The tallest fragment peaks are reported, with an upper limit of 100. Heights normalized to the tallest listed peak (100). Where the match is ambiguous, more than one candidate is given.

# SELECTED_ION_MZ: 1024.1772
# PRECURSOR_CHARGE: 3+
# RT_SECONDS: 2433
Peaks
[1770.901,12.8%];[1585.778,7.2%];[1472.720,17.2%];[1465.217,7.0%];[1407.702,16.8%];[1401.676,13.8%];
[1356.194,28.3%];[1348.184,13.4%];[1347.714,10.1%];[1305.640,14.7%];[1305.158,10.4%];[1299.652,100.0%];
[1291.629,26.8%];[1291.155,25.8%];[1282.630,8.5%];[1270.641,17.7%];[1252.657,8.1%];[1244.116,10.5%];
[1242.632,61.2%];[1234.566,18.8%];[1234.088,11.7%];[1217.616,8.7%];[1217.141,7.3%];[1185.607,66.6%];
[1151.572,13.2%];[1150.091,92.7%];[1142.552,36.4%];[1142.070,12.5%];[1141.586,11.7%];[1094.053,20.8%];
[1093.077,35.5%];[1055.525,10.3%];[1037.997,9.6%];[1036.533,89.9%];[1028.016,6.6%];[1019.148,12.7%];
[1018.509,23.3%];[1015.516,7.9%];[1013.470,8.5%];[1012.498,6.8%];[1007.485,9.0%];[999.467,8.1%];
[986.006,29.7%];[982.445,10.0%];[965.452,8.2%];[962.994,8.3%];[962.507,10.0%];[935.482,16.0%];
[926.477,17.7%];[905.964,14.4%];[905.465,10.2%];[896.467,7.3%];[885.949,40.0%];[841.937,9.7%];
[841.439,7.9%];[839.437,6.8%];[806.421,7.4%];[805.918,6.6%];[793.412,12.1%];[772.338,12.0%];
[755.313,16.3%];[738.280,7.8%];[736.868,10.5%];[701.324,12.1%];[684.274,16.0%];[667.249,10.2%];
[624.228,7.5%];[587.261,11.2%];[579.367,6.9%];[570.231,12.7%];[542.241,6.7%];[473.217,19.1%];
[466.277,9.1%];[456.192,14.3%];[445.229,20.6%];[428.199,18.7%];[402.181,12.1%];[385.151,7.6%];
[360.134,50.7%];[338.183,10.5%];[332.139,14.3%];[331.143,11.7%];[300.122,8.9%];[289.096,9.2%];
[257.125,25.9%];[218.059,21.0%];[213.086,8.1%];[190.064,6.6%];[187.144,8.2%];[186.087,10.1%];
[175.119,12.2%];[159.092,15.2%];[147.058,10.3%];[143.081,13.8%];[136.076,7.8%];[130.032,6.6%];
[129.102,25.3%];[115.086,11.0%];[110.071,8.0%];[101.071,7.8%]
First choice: AANCLNNANITTVGQLAMKSESEMLKYR, probability 99%
Mods: none | Molecular formula: C128H216N38O43S3 | Theoretical neutral mass: 3069.5046 Da | Precursor error: +1.7 ppm | Explained intensity: 69% | Species: Akkermansia muciniphila | Neutral mass: 3069.510 Da | Order taken from the database: G14-Q15, E23-M24
Explained peaks: 101.071 imm. Q | 115.086 a2 | 136.076 imm. Y | 143.081 b2 | 175.119 y1 | 186.087 int(AN) | 190.064 int(NC-CO) | 218.059 int(NC) | 257.125 b3 | 289.096 int(ANC) | 331.143 int(NCL) | 332.139 a4 | 338.183 y2 | 360.134 b4 | 402.181 int(ANCL) | 456.192 b5-NH3 | 466.277 y3 | 473.217 b5 | 570.231 b6-NH3 | 579.367 y4 | 587.261 b6 | 684.274 b7-NH3 | 736.868 y12²⁺ | 755.313 b8-NH3 | 772.338 b8 | 793.412 y13²⁺ | 839.437 y6 | 885.949 y15²⁺ | 926.477 y7 | 935.482 y16²⁺ | 982.445 b10-NH3 | 986.006 y17²⁺ | 999.467 b10 | 1018.509 precursor-NH3³⁺ | 1028.016 y18-NH3²⁺ | 1036.533 y18²⁺ | 1055.525 y8 | 1093.077 y19²⁺ | 1141.586 y20-NH3²⁺ | 1142.552 y9 | 1150.091 y20²⁺ | 1185.607 y21²⁺ | 1242.632 y22²⁺ | 1270.641 y10 | 1282.630 b13-H2O | 1291.155 y23-NH3²⁺ | 1299.652 y23²⁺ | 1356.194 y24²⁺ | 1401.676 y11 | 1407.702 y25²⁺ | 1472.720 y12 | 1770.901 y15

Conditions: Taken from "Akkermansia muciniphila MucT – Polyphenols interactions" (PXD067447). Sample from Akkermansia muciniphila ATCC BAA-835. Conditions of this sample: strain: MucT (ATCC BAA-835); material: cells; medium: basal medium; treatment: vehicle control; time: 21 h. The proteins underwent trypsin digestion. Setup: Orbitrap Exploris 480, HCD.